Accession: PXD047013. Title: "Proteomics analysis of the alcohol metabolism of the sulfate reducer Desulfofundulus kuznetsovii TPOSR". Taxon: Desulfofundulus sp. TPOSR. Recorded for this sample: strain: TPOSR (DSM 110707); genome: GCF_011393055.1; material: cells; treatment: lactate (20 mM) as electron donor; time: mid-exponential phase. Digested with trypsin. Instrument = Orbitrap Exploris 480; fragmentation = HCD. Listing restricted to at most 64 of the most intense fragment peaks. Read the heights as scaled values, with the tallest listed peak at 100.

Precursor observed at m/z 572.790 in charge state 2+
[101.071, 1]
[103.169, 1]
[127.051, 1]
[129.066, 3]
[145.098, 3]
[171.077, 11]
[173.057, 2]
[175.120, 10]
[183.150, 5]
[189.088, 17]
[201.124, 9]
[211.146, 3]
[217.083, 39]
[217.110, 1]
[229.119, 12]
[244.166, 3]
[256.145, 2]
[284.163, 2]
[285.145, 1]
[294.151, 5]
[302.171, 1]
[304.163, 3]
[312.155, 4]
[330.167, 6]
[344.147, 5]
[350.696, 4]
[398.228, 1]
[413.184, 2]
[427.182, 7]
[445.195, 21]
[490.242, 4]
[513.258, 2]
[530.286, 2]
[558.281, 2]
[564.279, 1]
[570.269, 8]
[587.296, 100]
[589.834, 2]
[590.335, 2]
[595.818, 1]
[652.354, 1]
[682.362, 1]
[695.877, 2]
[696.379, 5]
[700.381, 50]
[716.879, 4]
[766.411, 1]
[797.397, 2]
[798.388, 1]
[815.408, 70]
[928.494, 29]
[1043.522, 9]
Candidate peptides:
1) TDIDLPWER [very high]
Modified residues: none; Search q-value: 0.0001
Peak labels: 175.12 -> y1, 183.15 -> internal LP-CO, 189.09 -> a2, 201.12 -> internal DI-CO, 211.15 -> internal LP, 217.08 -> b2, 229.12 -> internal DI, 285.15 -> y4-H2O++, 294.15 -> y4++, 302.17 -> a3, 304.16 -> y2, 312.16 -> b3-H2O, 330.17 -> b3, 344.15 -> internal DID, 350.70 -> y5++, 413.18 -> internal PWE, 427.18 -> b4-H2O, 445.20 -> b4, 490.24 -> y3, 513.26 -> y8-H2O++, 530.29 -> a5, 558.28 -> b5, 564.28 -> prec-NH3++, 570.27 -> y4-NH3, 587.30 -> y4, 700.38 -> y5, 797.40 -> y6-H2O, 798.39 -> y6-NH3, 815.41 -> y6, 928.49 -> y7, 1043.52 -> y8